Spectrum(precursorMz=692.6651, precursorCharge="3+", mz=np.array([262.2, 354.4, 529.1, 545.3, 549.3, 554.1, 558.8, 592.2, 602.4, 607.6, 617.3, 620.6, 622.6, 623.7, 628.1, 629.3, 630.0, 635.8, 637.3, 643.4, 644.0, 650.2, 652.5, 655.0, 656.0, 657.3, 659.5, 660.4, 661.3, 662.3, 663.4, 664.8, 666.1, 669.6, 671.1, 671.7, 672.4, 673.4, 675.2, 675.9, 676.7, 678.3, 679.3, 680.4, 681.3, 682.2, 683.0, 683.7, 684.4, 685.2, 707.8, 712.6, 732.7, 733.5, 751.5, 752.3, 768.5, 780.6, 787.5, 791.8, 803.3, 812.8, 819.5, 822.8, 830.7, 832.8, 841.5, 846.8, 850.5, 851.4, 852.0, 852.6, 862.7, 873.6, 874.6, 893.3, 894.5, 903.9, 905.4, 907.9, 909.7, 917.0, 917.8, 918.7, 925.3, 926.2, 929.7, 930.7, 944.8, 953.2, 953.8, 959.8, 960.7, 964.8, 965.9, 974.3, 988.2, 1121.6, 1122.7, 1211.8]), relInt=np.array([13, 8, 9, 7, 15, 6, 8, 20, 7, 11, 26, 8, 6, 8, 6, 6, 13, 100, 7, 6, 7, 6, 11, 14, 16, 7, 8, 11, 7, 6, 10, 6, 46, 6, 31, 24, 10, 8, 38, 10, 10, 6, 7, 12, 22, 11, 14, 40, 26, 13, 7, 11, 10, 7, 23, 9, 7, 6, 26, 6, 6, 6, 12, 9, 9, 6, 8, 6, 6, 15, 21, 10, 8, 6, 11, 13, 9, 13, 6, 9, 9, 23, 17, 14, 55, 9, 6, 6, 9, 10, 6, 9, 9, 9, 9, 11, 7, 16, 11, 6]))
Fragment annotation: none
Top hit: no peptide assigned

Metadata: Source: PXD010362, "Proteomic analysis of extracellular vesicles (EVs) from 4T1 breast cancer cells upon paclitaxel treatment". Sample source (organism): Mus musculus. The sample: strain: 4T1; material: extracellular vesicles; treatment: paclitaxel; time: 72 h; medium: EV-depleted medium with 5% FBS. Instrument | LTQ Orbitrap Elite. Fragments were measured at unit resolution, so match them within 0.5 m/z.